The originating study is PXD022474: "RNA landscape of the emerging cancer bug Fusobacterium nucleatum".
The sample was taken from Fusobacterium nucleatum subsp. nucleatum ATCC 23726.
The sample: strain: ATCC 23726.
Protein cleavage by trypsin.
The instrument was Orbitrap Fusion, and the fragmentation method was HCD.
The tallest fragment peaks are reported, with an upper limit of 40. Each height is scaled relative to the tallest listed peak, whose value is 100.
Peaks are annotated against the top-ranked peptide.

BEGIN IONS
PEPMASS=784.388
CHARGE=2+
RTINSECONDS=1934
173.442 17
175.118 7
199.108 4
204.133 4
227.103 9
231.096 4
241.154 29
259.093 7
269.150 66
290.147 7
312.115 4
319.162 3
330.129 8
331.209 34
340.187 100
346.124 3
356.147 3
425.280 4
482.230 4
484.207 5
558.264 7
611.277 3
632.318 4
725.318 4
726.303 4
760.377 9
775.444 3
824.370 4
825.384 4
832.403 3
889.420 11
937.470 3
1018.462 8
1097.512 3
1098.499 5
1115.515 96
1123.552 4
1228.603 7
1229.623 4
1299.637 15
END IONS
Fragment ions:
175.118 → y(1)
199.108 → int PE-CO
227.103 → int PE
231.096 → int EE-CO
241.154 → a(2)
259.093 → int EE
269.150 → b(2)
331.209 → y(3)
340.187 → b(3)
356.147 → int PEE
484.207 → int PEEQ
558.264 → y(9)(2+)
632.318 → y(5)
760.377 → y(6)
889.420 → y(7)
1018.462 → y(8)
1097.512 → y(9)-H2O
1098.499 → y(9)-NH3
1115.515 → y(9)
1228.603 → y(10)
1299.637 → y(11)
Suggested sequence: (+26.02)-LEALPEEQWDGVR
Certainty: 85%
Other candidates: something unlisted (confidence 15%)
Calculated monoisotopic mass: 1566.7678 Da
Matched intensity: 83%
Cleavages seen: 9 of 12
Neutral mass: 1566.761 Da